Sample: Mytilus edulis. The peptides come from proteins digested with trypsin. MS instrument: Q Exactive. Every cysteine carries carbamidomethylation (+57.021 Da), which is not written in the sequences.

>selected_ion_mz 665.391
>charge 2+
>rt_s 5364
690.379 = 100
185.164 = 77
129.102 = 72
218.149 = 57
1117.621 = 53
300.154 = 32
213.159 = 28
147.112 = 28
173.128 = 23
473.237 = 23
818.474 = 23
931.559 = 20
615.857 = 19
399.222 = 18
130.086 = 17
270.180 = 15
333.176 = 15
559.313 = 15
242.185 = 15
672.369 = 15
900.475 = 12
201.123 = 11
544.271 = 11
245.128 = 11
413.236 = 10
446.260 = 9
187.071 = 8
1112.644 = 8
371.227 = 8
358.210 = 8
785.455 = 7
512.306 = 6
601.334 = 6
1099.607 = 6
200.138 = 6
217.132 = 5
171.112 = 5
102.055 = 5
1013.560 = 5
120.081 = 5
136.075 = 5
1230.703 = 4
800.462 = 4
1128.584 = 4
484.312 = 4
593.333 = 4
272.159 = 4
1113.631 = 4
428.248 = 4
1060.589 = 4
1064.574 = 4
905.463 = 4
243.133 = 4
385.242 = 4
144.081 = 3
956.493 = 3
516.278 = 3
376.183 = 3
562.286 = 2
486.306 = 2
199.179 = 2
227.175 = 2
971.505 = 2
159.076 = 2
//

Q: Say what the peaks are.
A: 147.112 y1 +K; 218.149 y2 +A; 333.176 y3 +D; 446.260 y4 +L; 690.379 y6 +PF; 818.474 y7 +K; 931.559 y8 +L; 1117.621 y10 +GE; 559.313 y10(2+); 1230.703 y11 +L; 615.857 y11(2+); 213.159 b2 +VL; 270.180 b3 +G; 399.222 b4 +E; 512.306 b5 +L; 129.102 y1-18; 130.086 y1-17; 200.138 y2-18; 201.123 y2-17; 428.248 y4-18; 672.369 y6-18; 800.462 y7-18; 1099.607 y10-18; 185.164 a2; 242.185 a3; 371.227 a4; 484.312 a5; 159.076 internal-GE-28; 171.112 internal-LG; 187.071 internal-GE; 217.132 internal-PF-28; 243.133 internal-EL; 245.128 internal-PF; 300.154 internal-LGE; 358.210 internal-PFL; 376.183 internal-FLD; 413.236 internal-LGEL; 473.237 internal-PFLD; 486.306 internal-LKPF; 544.271 internal-PFLDA; 102.055 imm. E; 120.081 imm. F

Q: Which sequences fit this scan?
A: VLGELKPFLDAK
Certainty: very high

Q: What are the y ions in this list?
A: y1, y2, y3, y4, y6, y7, y8, y10 and y11.

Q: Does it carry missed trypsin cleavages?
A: It has none.

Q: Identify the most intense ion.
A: The annotation at m/z 690.379 is y6, which stands for the last 6 residues (PFLDAK), charge 1+.

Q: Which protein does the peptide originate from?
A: Uncharacterized protein (MEDL_44319, A0A8S3TJ10), residues 442 to 453 (other genes whose proteins hold it: 1).